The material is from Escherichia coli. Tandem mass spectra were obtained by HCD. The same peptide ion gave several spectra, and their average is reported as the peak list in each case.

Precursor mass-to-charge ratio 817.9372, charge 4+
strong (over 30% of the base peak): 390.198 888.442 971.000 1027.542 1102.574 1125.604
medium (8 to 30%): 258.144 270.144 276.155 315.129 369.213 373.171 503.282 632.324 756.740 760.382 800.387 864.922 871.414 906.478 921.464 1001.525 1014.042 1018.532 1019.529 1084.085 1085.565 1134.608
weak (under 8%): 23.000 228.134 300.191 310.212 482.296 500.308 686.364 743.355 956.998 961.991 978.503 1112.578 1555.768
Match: VLSSIADKLQAGERDLDEIITIAGQELNEK (prob. 0.98)
Formula: C140H238N38O51
Monoisotopic mass: 3267.7198 Da
Share of listed intensity explained: 85%
Cleavages seen: 14 of 29
From protein: Pantothenate synthetase (panC, P31663)
Position in protein: 207-236
Species: Escherichia coli
Residues whose order the peaks leave open: V1-L2, S4-I5, A6-D17, A23-G24, E29-K30
Explained peaks:
ion	m/z
int LN	228.134
y2-18	258.144
y2	276.155
b3	300.191
int GQE	315.129
b4-18	369.213
y3-17	373.171
y3	390.198
b5-18	482.296
b5	500.308
y4	503.282
y5	632.324
y6-17	743.355
b21^3+	756.740
y6	760.382
y8-17	871.414
y8	888.442
b17^2+	906.478
b18-18^2+	961.991
b18^2+	971.000
y9	1001.525
b19-18^2+	1018.532
y28^3+	1019.529
b19^2+	1027.542
b20^2+	1084.085
y10	1102.574
b21-18^2+	1125.604
b21^2+	1134.608